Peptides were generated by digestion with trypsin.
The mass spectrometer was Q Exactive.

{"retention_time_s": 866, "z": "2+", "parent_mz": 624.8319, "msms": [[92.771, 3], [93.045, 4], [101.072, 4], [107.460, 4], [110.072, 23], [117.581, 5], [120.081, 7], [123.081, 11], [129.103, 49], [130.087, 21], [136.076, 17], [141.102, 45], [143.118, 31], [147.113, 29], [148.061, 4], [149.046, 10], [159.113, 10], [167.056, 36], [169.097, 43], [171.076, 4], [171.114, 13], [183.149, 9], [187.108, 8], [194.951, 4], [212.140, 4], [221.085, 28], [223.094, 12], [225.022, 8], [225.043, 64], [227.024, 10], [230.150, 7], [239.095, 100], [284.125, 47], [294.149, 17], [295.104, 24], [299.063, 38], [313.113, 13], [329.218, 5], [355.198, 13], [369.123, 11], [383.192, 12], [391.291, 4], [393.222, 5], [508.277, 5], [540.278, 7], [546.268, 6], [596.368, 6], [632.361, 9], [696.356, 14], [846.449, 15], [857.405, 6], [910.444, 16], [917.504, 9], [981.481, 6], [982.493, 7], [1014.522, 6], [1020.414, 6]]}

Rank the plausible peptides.
VAPADVTTTVM[Oxidation]K
ID confidence: 0.99

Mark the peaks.
129.10	y1-H2O
130.09	y1-NH3
143.12	a2
147.11	y1
171.11	b2
230.15	y2-CH4SO
294.15	y2
329.22	y3-CH4SO
393.22	y3
632.36	y6-CH4SO
696.36	y6
910.44	y8
981.48	y9
982.49	y9 isotope

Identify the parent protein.
NADH-quinone oxidoreductase subunit F (nuoF, A0A0K2G7R9), residues 40 to 51.

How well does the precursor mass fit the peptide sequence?
Taking 624.8288 as the calculated m/z, the error equals +4.9 ppm.

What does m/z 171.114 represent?
You are looking at b2 at m/z 171.114, which corresponds to the first 2 residues (VA), charge 1+.